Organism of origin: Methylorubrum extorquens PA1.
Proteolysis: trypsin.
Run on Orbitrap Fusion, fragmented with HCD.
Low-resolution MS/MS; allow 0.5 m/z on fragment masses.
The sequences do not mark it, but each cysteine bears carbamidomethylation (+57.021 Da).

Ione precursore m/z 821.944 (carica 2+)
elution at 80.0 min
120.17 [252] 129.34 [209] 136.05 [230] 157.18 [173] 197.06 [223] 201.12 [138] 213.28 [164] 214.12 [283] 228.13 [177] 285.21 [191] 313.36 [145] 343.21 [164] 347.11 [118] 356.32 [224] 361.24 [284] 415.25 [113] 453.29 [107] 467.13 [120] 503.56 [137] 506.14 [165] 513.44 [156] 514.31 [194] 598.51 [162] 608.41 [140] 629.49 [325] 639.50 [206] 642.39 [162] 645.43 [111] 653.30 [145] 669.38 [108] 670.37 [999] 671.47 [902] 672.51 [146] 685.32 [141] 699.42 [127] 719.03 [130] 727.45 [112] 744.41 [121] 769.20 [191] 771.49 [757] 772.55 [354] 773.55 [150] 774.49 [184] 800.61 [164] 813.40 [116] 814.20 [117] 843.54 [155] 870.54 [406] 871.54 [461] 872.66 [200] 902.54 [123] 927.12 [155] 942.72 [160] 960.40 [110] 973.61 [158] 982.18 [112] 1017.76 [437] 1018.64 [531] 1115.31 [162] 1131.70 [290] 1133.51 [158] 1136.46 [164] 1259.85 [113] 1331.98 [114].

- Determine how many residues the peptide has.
  Its length is 16 residues.

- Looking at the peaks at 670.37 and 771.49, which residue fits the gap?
  A difference of 101.12 is observed; it matches threonine (T), residue mass 101.05.

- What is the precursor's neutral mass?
  With 1.00728 as the proton mass, (m/z − 1.00728) × 2 = 1641.873 Da.

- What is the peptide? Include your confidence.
  GVGVAELFVTPPDSVR
Confidence: secure, 99%

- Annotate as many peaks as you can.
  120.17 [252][Imm-F] 129.34 [209][?] 136.05 [230][?] 157.18 [173][b2] 197.06 [223][?] 201.12 [138][?] 213.28 [164][?] 214.12 [283][b3] 228.13 [177][?] 285.21 [191][a4] 313.36 [145][b4] 343.21 [164][?] 347.11 [118][?] 356.32 [224][a5] 361.24 [284][y3] 415.25 [113][?] 453.29 [107][?] 467.13 [120][?] 503.56 [137][?] 506.14 [165][?] 513.44 [156][b6] 514.31 [194][?] 598.51 [162][a7] 608.41 [140][b7-H2O] 629.49 [325][?] 639.50 [206][?] 642.39 [162][?] 645.43 [111][?] 653.30 [145][?] 669.38 [108][?] 670.37 [999][y6] 671.47 [902][?] 672.51 [146][?] 685.32 [141][?] 699.42 [127][?] 719.03 [130][?] 727.45 [112][?] 744.41 [121][?] 769.20 [191][?] 771.49 [757][y7] 772.55 [354][y7 isotope] 773.55 [150][?] 774.49 [184][?] 800.61 [164][?] 813.40 [116][?] 814.20 [117][?] 843.54 [155][?] 870.54 [406][y8] 871.54 [461][?] 872.66 [200][?] 902.54 [123][?] 927.12 [155][?] 942.72 [160][?] 960.40 [110][?] 973.61 [158][b10] 982.18 [112][?] 1017.76 [437][y9] 1018.64 [531][?] 1115.31 [162][?] 1131.70 [290][?] 1133.51 [158][?] 1136.46 [164][?] 1259.85 [113][y11] 1331.98 [114][?].

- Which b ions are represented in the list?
  b2, b3, b4, b6 and b10.

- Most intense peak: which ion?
  m/z 670.37 is identified as y6, representing the last 6 residues (PPDSVR), charge 1+.